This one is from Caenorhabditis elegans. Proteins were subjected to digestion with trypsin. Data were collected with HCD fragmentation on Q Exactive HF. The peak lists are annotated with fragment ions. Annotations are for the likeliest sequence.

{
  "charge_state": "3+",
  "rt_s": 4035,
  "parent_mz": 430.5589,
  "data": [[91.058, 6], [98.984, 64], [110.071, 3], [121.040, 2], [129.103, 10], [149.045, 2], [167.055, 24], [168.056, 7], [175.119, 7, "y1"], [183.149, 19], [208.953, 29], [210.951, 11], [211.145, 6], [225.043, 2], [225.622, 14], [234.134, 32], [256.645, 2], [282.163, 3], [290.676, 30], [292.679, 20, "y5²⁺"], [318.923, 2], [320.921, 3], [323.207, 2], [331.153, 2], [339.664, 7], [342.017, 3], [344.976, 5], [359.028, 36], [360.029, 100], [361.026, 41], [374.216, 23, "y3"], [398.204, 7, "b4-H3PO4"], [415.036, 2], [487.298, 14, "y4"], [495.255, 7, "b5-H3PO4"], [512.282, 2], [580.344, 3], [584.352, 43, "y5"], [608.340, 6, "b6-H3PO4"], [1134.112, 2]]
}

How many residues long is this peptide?
Its length is 11 residues.

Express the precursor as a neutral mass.
The expression (m/z − 1.00728) × 3 evaluates to 1288.655 Da.

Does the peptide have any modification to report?
Yes: phosphorylation on S4.

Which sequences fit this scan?
KEAS(ph)PIPIAQR
ID confidence: 99%
Alternatives: none in contention

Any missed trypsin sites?
1, namely after K1.

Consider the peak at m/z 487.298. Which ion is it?
The peak at m/z 487.298 is assigned to y4, which represents the last 4 residues (IAQR), charge 1+.

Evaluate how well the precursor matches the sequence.
Theoretical m/z = 430.5586, thus error = +0.6 ppm.

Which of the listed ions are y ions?
y1, y3, y4 and y5.